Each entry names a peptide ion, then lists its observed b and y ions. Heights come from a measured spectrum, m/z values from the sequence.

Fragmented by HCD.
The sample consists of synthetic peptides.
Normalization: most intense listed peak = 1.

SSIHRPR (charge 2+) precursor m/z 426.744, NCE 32
175.071 | 0.19 (b2),
175.119 | 1.00 (y1),
272.172 | 0.96 (y2),
283.169 | 0.65 (y4++),
339.712 | 0.35 (y5++),
383.228 | 0.58 (y6++),
425.214 | 0.15 (b4),
565.332 | 0.38 (y4),
581.315 | 0.18 (b5)

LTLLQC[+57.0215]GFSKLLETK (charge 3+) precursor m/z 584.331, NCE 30
147.113 | 0.26 (y1),
215.139 | 0.55 (b2),
248.160 | 0.29 (y2),
328.223 | 0.11 (b3),
377.203 | 0.08 (y3),
490.287 | 0.06 (y4),
511.798 | 0.10 (y9++),
591.813 | 0.17 (y10++),
603.371 | 0.08 (y5),
655.842 | 0.51 (y11++),
712.384 | 0.76 (y12++),
768.926 | 1.00 (y13++),
818.498 | 0.09 (y7),
819.450 | 0.68 (y14++),
1022.588 | 0.13 (y9),
1182.619 | 0.15 (y10)

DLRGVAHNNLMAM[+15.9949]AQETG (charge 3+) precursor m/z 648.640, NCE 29
177.087 | 0.42 (y2),
229.118 | 0.23 (b2),
306.130 | 0.18 (y3),
375.206 | 0.17 (b7++),
432.228 | 0.33 (b8++),
489.249 | 0.37 (b9++),
541.309 | 0.16 (b5),
545.791 | 0.47 (b10++),
611.311 | 0.48 (b11++),
646.830 | 0.96 (b12++),
720.348 | 1.00 (b13++),
749.405 | 0.11 (b7),
755.866 | 0.41 (b14++),
819.896 | 0.32 (b15++),
884.417 | 0.19 (b16++),
1090.575 | 0.09 (b10)

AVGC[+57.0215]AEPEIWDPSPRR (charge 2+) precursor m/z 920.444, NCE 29
175.119 | 0.15 (y1),
388.165 | 0.02 (b4),
588.245 | 0.08 (b6),
612.358 | 1.00 (y5),
626.825 | 0.15 (y10++),
727.385 | 0.02 (y6),
814.340 | 0.05 (b8),
835.391 | 0.04 (y14++),
927.424 | 0.09 (b9),
1026.548 | 0.02 (y8),
1228.530 | 0.20 (b11),
1252.643 | 0.03 (y10),
1665.769 | 0.02 (b15)

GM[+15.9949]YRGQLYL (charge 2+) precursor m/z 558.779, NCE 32
132.102 | 0.23 (y1),
205.064 | 0.04 (b2),
295.165 | 0.39 (y2),
355.158 | 0.08 (b6++),
411.700 | 0.05 (b7++),
524.229 | 0.05 (b4),
581.250 | 0.02 (b5),
709.309 | 0.46 (b6),
749.430 | 0.02 (y6),
822.393 | 1.00 (b7),
912.494 | 0.10 (y7),
985.456 | 0.21 (b8)

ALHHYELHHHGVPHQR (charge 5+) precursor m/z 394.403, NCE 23
175.119 | 0.11 (y1),
185.128 | 0.15 (b2),
220.622 | 0.06 (y3++),
230.127 | 0.10 (b4++),
269.148 | 0.87 (y4++),
277.484 | 0.67 (y7+++),
303.178 | 0.59 (y2),
322.187 | 0.11 (b3),
323.171 | 1.00 (y8+++),
347.193 | 0.13 (y6++),
376.180 | 0.19 (b6++),
380.190 | 0.31 (b9+++),
406.551 | 0.29 (y10+++),
415.723 | 0.43 (y7++),
440.236 | 0.28 (y3),
459.246 | 0.11 (b4),
477.906 | 0.17 (b12+++),
484.252 | 0.25 (y8++),
501.251 | 0.27 (b8++),
503.920 | 0.37 (y12+++),
537.289 | 0.57 (y4),
549.606 | 0.53 (y13+++),
693.379 | 0.08 (y6),
751.352 | 0.09 (b6),
864.436 | 0.21 (b7)